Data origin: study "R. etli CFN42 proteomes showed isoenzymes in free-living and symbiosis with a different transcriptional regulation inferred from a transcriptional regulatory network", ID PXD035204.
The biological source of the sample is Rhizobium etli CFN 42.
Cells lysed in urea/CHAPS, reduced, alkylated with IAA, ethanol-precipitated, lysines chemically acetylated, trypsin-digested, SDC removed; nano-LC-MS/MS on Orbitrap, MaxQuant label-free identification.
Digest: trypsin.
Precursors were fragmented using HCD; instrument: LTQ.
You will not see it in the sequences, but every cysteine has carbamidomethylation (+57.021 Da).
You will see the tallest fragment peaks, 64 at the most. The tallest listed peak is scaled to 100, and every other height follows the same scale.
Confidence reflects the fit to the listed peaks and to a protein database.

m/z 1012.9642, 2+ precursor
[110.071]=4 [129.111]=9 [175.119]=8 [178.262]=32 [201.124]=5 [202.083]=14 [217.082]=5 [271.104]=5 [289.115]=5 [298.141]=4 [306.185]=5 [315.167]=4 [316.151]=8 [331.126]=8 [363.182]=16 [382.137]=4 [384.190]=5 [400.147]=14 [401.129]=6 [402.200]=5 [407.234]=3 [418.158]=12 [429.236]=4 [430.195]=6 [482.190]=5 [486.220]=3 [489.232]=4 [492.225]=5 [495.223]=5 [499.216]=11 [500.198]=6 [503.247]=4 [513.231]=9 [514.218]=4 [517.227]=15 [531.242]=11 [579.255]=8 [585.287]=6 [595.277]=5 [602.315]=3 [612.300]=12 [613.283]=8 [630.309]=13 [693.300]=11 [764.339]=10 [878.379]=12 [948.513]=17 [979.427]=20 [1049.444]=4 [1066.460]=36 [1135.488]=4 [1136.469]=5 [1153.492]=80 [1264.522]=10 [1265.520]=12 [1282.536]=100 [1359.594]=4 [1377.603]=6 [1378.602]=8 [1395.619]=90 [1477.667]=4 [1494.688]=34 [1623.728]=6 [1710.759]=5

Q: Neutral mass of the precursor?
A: M = (m/z − 1.00728) × 2 = 2023.914 Da.

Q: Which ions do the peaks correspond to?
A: 175.119 [y1] | 363.182 [y3] | 492.225 [y4] | 579.255 [y5] | 693.300 [y6] | 764.339 [y7] | 878.379 [y8] | 979.427 [y9] | 1066.460 [y10] | 1153.492 [y11] | 1282.536 [y12] | 1395.619 [y13] | 1494.688 [y14] | 1623.728 [y15] | 1710.759 [y16] | 201.124 [b2] | 315.167 [b3] | 402.200 [b4] | 531.242 [b5] | 630.309 [b6] | 1135.488 [y11-H2O] | 1136.469 [y11-NH3] | 1264.522 [y12-H2O] | 1265.520 [y12-NH3] | 1377.603 [y13-H2O] | 1378.602 [y13-NH3] | 1477.667 [y14-NH3] | 298.141 [b3-NH3] | 384.190 [b4-H2O] | 513.231 [b5-H2O] | 514.218 [b5-NH3] | 612.300 [b6-H2O] | 613.283 [b6-NH3] | 503.247 [a5] | 602.315 [a6] | 202.083 [int. SN] | 217.082 [int. SE] | 271.104 [int. SNS-H2O] | 289.115 [int. SNS] | 316.151 [int. SEV] | 331.126 [int. NSE] | 418.158 [int. SNSE] | 429.236 [int. SEVI] | 430.195 [int. NSEV]

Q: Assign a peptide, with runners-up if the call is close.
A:
  ISNSEVIESSTNANSEGMR (confident, 99%)

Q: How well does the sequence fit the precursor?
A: That is an error of +1.1 ppm, since the calculated m/z is 1012.9631.

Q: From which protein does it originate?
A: Flagellin (flgLch, Q2KCD9), residues 219 to 237.